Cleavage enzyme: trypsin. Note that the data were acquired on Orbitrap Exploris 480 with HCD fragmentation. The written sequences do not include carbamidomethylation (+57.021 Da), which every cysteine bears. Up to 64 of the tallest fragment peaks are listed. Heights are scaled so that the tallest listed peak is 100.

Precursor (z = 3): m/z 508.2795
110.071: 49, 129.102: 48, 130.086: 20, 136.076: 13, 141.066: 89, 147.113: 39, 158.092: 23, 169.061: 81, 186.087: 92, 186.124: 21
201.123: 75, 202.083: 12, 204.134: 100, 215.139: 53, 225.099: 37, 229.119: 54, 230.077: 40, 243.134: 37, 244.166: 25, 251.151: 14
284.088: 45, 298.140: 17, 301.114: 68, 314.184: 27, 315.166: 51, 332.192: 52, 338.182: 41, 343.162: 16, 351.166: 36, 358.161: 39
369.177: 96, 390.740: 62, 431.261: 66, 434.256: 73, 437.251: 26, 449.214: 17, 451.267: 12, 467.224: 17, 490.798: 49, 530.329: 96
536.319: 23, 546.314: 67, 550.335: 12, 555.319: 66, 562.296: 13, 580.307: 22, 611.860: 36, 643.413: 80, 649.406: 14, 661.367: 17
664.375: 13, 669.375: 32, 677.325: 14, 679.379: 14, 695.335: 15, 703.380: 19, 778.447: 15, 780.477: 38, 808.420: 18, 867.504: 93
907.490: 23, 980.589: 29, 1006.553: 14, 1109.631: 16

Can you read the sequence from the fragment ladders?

The precursor ion at m/z 508.2795 carries charge 3+, so its neutral mass is 1521.817 Da.

Stepping through the y ions from the C-terminus, beginning from water plus a proton (19.018):
y1 147.113: +128.095 = K
y2 204.134: +57.021 = G
y3 332.192: +128.058 = Q
y4 431.261: +99.069 = V
y5 530.329: +99.068 = V
y6 643.413: +113.084 = L/I
y7 780.477: +137.064 = H
y8 867.504: +87.027 = S
y9 980.589: +113.085 = L/I
y10 1109.631: +129.042 = E
Final y -> MH+: 413.19 = an unresolved gap

From a start of one proton (1.007), the b ions read from the N-terminal end:
b2 186.087: +185.080 = a mass that would fit A + N, or G + Q
b3 301.114: +115.027 = D

Joining the ladders at b 301.114 and y 1109.631: 113.09 = L/I

These singly charged ions give only part of the sequence: [gap 185.080]DLELSHLVVQGK. L = Leu or Ile.

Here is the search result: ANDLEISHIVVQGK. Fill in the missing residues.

185.080 Da is AN, whose residues add up to 185.080.
Total: 1521.815 Da calculated, 1521.817 Da from the precursor.

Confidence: 99%
Peak labels: 147.113 (y1); 204.134 (y2); 332.192 (y3); 431.261 (y4); 530.329 (y5); 643.413 (y6); 780.477 (y7); 390.740 (y7^2+); 867.504 (y8); 434.256 (y8^2+); 980.589 (y9); 490.798 (y9^2+); 1109.631 (y10); 555.319 (y10^2+); 611.860 (y11^2+); 669.375 (y12^2+); 186.087 (b2); 301.114 (b3); 129.102 (y1-H2O); 130.086 (y1-NH3); 186.124 (y2-H2O); 314.184 (y3-H2O); 315.166 (y3-NH3); 546.314 (y10-H2O^2+); 169.061 (b2-NH3); 284.088 (b3-NH3); 158.092 (a2); 201.123 (internal IS); 202.083 (internal ND-CO); 215.139 (internal LE-CO); 225.099 (internal SH); 229.119 (internal DL); 230.077 (internal ND); 243.134 (internal LE); 251.151 (internal HI); 338.182 (internal ISH); 343.162 (internal NDL); 358.161 (internal DLE); 437.251 (internal SHIV); 451.267 (internal ISHI); 467.224 (internal EISH); 110.071 (immonium H)